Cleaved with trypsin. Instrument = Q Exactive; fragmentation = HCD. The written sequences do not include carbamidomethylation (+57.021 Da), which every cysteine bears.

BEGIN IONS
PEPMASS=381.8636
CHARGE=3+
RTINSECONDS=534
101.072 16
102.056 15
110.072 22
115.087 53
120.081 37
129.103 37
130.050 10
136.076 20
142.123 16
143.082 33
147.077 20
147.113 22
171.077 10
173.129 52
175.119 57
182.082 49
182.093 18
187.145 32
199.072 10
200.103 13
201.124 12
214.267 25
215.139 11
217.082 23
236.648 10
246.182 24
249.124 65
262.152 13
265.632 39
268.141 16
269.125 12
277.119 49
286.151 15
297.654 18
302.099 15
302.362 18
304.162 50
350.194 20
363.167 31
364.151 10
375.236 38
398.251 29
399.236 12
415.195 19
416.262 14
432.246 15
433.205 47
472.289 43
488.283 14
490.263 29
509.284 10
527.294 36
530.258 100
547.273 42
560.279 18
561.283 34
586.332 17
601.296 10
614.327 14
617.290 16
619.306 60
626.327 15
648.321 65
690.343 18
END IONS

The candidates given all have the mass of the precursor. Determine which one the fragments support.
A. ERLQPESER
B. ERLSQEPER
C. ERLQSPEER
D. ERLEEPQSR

C, which is ERLQSPEER. b and y ions that find a matching peak: 6 for A, 7 for B, 10 for C and 4 for D.

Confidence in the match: 99%
Marked peaks:
- 530.258: y4
- 175.119: y1
- 304.162: y2
- 433.205: y3
- 265.632: y4++
- 527.294: b4
- 398.251: int(RLQ)
- 415.195: y3-H2O
- 586.332: a5
- 101.072: imm. Q
- 617.290: y5
- 268.141: b2-H2O
- 286.151: b2
- 102.056: a1
- 614.327: b5
- 399.236: b3
- 269.125: b2-NH3
- 509.284: b4-H2O